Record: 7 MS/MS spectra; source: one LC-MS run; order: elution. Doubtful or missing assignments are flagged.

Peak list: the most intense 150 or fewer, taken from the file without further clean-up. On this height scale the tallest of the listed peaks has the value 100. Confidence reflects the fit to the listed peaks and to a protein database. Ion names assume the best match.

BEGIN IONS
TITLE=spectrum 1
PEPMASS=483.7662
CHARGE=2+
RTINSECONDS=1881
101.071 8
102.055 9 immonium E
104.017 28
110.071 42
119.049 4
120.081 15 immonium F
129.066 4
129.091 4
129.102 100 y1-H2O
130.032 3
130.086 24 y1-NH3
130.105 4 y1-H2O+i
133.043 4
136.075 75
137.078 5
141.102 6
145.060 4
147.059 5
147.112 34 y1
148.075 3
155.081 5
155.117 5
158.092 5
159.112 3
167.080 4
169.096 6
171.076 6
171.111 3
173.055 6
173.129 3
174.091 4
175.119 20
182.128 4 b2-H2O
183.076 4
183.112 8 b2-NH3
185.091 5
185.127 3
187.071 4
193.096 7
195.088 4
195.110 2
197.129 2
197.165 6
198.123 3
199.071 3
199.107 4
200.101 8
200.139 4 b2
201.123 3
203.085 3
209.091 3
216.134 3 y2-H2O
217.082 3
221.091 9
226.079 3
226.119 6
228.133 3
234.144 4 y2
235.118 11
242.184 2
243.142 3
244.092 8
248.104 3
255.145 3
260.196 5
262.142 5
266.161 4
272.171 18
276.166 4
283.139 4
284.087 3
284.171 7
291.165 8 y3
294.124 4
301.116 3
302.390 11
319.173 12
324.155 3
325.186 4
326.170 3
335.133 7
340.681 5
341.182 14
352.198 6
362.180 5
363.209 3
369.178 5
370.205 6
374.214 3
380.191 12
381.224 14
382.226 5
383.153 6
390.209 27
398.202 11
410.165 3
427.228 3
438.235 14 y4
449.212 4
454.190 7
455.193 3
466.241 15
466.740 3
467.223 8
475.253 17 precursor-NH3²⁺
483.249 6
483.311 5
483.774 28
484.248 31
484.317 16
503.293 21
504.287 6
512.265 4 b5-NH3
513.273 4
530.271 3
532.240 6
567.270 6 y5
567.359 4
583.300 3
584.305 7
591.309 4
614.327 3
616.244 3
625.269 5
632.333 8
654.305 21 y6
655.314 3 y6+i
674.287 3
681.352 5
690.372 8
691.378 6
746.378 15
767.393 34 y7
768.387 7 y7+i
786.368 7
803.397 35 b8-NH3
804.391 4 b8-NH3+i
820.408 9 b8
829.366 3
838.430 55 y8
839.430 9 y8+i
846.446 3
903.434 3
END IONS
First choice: KALSEFGSK (0.98)

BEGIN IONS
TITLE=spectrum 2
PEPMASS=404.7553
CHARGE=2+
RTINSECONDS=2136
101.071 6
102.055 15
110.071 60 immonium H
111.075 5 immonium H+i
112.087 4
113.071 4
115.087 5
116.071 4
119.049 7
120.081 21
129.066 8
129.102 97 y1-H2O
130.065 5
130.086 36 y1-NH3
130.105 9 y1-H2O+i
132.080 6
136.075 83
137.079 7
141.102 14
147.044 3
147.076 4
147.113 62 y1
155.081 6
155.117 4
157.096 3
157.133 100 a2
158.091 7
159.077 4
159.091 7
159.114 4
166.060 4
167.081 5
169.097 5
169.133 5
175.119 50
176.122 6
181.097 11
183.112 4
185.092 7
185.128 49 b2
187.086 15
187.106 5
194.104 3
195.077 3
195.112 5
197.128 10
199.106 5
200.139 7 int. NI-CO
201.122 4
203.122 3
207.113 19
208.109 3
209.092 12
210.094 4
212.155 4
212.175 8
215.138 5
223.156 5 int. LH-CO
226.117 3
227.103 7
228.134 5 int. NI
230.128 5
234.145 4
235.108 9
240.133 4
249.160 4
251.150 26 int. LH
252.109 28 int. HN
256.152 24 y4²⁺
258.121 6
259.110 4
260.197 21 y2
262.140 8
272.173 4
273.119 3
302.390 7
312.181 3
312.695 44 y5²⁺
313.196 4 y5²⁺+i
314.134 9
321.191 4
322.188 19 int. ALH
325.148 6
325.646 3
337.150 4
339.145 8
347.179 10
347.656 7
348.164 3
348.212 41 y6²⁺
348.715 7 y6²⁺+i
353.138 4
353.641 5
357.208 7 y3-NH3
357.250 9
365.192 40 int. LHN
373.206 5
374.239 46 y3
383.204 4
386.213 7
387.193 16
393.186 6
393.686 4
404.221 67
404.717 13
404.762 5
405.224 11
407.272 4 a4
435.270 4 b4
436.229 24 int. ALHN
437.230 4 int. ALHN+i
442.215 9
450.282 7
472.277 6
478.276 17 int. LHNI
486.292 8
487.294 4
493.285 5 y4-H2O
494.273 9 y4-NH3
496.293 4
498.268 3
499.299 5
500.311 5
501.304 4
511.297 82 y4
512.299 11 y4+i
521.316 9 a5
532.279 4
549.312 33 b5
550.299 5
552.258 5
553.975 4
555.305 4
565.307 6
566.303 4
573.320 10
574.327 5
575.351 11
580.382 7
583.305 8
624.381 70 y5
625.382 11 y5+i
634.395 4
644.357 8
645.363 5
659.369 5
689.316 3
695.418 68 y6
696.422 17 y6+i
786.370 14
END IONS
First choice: LALHNIK (0.95)

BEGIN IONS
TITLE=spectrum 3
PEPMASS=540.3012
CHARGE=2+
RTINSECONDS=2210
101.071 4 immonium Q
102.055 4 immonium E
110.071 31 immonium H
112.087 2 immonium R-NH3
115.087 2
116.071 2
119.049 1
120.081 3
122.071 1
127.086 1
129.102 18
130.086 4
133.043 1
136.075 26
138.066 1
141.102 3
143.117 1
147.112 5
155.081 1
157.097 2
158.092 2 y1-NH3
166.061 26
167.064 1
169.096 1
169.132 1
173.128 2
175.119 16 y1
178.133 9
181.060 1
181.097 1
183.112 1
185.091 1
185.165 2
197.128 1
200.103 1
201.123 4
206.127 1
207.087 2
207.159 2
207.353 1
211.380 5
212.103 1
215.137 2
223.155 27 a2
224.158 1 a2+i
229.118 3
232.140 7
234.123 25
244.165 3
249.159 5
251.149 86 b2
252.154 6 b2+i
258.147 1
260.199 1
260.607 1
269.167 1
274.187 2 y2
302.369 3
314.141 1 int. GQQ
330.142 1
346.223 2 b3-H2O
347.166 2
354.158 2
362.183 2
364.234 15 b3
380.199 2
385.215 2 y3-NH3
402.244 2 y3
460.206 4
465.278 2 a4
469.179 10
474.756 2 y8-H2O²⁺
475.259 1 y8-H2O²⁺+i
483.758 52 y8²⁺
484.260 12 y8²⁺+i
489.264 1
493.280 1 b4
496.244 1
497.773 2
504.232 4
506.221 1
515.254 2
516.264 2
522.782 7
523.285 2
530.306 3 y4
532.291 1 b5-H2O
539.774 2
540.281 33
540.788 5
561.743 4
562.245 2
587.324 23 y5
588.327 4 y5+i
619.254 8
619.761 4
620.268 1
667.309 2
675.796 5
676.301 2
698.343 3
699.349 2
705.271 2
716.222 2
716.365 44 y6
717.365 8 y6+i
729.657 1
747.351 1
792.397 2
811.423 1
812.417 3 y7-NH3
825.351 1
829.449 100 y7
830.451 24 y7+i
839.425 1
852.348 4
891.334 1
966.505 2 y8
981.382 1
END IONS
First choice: LHLEGQQVR (0.98)

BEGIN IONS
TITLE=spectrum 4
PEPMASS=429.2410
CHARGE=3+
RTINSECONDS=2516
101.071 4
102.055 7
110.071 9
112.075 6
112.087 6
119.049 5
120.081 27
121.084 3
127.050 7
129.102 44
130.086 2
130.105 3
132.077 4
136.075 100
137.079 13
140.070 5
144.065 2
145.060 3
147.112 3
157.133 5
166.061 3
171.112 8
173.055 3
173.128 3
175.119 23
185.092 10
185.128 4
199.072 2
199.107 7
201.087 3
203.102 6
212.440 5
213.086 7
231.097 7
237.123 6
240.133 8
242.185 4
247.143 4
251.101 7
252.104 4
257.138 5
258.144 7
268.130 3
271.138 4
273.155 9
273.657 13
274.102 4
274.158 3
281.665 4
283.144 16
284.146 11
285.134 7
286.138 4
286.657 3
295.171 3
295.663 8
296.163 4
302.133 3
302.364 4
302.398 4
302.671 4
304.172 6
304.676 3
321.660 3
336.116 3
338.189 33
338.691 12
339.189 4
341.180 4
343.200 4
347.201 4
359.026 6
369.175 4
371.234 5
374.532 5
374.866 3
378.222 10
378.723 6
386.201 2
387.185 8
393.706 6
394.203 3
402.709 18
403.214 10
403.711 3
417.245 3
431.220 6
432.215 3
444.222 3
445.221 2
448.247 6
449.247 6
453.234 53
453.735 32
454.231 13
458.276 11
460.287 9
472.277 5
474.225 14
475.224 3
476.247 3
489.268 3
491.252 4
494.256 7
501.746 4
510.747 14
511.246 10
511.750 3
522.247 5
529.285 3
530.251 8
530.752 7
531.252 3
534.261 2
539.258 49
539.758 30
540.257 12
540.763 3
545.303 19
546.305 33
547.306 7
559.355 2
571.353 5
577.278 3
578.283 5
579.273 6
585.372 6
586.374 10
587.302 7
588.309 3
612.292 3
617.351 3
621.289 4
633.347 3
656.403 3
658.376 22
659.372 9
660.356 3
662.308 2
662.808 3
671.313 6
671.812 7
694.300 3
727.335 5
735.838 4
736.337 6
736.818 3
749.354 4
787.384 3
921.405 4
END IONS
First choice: no peptide assigned

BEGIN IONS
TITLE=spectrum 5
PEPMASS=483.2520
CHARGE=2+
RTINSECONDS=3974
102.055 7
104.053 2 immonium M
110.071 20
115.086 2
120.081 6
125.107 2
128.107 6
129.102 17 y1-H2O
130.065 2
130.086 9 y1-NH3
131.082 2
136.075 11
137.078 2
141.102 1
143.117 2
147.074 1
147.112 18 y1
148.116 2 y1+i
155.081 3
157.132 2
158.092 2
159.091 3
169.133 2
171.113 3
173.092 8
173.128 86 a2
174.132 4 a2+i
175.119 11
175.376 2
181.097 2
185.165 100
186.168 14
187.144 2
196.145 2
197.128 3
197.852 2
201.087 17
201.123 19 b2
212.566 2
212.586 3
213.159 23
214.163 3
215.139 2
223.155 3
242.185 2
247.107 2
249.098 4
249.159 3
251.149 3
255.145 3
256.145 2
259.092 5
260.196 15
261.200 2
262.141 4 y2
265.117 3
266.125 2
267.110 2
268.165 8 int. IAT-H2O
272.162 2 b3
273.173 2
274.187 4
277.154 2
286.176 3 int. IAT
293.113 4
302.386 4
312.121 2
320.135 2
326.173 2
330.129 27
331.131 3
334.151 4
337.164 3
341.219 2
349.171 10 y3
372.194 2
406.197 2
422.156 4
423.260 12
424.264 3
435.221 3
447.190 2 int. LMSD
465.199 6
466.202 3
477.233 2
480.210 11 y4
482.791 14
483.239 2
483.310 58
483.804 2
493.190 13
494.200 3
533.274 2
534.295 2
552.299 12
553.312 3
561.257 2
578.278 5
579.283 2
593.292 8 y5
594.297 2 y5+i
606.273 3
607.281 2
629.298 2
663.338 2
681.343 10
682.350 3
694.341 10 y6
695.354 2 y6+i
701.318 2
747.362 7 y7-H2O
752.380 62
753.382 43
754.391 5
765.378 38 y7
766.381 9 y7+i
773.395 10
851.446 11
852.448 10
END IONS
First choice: SIATLMSDK (0.95)
Another precursor seems to contribute: LVAEEYLK, 2+, precursor 482.77. Ions: b2 213.159, y2 260.196, y3 423.260, y4 552.299, y5 681.343, y6 752.380, y7 851.446

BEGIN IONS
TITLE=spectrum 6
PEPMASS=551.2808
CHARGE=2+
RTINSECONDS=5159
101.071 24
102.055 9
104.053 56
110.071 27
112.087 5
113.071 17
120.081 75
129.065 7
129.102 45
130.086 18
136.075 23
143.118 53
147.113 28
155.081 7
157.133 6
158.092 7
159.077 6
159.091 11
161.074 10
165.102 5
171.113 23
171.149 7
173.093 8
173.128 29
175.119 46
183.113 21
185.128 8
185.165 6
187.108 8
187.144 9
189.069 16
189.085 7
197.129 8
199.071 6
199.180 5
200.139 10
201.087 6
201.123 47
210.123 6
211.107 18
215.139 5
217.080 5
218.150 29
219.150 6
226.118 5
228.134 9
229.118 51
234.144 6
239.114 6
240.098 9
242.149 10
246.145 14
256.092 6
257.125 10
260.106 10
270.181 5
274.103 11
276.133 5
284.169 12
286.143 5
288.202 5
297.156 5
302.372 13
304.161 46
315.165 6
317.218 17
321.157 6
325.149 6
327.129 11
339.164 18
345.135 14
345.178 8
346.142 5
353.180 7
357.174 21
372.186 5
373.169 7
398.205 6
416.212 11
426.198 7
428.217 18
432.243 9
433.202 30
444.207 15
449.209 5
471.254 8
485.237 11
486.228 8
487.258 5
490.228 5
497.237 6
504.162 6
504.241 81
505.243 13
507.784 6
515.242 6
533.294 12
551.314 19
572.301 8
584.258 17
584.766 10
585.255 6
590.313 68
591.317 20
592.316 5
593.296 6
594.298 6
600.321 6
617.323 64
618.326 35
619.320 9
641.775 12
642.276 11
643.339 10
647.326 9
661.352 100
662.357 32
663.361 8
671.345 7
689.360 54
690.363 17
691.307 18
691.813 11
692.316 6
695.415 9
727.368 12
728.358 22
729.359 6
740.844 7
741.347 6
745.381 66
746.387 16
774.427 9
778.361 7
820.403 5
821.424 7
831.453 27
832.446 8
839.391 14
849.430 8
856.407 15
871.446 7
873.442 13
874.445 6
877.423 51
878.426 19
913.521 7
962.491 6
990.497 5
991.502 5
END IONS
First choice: not identified

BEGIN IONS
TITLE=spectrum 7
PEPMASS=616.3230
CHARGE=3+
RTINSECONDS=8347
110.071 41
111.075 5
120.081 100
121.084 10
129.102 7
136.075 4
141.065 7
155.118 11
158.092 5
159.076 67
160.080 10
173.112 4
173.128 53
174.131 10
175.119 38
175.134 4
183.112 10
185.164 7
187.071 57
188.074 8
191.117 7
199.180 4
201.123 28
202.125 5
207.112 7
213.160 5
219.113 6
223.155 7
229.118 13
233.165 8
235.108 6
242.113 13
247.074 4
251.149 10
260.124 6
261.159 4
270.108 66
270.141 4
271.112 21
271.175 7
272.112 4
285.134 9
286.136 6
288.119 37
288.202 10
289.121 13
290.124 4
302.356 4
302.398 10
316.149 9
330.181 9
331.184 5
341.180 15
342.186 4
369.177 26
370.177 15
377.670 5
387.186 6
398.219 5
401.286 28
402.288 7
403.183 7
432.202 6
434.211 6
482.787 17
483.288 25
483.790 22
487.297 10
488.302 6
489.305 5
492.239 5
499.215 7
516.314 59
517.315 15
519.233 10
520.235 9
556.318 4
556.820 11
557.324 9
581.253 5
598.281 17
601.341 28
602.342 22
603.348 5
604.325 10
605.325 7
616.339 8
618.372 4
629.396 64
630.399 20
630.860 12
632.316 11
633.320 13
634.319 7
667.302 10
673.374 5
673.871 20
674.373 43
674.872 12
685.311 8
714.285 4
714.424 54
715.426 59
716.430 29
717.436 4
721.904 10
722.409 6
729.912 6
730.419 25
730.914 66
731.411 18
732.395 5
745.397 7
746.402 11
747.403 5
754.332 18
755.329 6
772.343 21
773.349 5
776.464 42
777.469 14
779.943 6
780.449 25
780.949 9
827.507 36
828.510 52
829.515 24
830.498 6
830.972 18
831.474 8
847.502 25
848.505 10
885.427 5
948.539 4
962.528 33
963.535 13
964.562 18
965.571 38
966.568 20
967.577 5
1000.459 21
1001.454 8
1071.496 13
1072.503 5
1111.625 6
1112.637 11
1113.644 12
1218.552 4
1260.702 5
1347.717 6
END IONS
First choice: no peptide assigned
Several fragments fit a peptide of similar m/z: DATVLSFFHILNGAALR, 3+, precursor 615.67. Ions: y1 175.119, b2 187.071, b3 288.119, y2 288.202, b4 387.186, y5 487.297, y6 601.341, y7 714.424, y8 827.507, y9 964.562, y10 1111.625

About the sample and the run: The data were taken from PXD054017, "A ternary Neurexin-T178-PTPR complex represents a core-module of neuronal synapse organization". The study's record names Mus musculus and Rattus norvegicus. Brain or neuron membrane fractions solubilized in CL-91, affinity-purified, run briefly on SDS-PAGE, lanes cut in two sections, in-gel trypsin digest; nanoLC C18, acetic acid/acetonitrile gradient, Orbitrap Elite (CID top10) or Q Exactive HF-X (HCD top25), positive mode. Sample conditions: material: brain membrane fraction; treatment: none (input membranes); method: Q Exactive HF-X, HCD top25. Peptides were produced with trypsin as the protease. The fragments were produced by HCD.